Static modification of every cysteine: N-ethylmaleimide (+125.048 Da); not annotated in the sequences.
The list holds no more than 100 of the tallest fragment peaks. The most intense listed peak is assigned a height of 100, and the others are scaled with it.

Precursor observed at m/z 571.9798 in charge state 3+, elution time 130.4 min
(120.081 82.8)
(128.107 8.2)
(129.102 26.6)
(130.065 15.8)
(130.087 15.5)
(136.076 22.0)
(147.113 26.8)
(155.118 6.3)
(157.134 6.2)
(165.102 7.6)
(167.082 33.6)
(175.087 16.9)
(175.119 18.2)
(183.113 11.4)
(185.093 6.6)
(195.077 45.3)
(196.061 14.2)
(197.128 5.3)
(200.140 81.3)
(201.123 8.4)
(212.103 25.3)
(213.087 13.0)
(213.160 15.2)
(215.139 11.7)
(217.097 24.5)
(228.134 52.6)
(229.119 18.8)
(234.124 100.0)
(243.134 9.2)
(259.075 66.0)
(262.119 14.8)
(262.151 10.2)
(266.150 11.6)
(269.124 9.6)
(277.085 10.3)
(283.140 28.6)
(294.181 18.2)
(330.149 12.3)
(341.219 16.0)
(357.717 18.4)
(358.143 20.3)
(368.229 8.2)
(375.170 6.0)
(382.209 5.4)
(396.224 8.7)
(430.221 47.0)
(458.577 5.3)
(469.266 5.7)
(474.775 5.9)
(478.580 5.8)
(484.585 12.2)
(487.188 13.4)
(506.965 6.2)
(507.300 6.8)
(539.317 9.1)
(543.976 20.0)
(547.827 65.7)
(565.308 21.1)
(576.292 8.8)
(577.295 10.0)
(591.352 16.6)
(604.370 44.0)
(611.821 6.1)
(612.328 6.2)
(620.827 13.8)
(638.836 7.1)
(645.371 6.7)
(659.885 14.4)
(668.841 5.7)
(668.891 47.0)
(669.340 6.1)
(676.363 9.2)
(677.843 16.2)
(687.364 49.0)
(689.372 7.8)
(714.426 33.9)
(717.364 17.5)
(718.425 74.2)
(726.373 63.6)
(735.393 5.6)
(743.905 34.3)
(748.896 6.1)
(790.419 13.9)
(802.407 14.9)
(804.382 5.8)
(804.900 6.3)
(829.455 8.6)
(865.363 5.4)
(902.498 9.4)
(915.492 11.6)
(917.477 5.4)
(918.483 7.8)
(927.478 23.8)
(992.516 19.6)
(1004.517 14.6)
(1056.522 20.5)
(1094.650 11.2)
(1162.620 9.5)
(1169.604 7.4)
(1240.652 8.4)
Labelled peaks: 175.119 -> y1 +R | 714.426 -> y6 | 357.717 -> y6++ | 829.455 -> y7 +D | 992.516 -> y8 +Y | 1162.620 -> y10 +GL | 638.836 -> y11++ +N | 687.364 -> y12++ +P | 458.577 -> y12+++ | 743.905 -> y13++ +L | 228.134 -> b2 +NI | 341.219 -> b3 +L | 735.393 -> y13-NH3++ | 200.140 -> a2 | 136.076 -> Y immonium
Call: NILPNGLYDPNSKIR
ID confidence: confident, 99%
Modifications: none; Chemical formula: C76H124N22O23; Precursor error: -2.0 ppm; Backbone bonds with an ion: 8 of 14; Protein: Importin-9 (Ipo9, Q9VGP4); Species: Drosophila melanogaster; Order taken from the database: N1-I2, G6-L7, P10-I14

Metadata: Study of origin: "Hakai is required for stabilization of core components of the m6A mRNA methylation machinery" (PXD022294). organism=Drosophila melanogaster. Sample details: strain: S2R+; material: cells; genotype: control knockdown (lacZ dsRNA). Proteolytic enzyme: trypsin. Instrument and fragmentation method: Q Exactive Plus, HCD.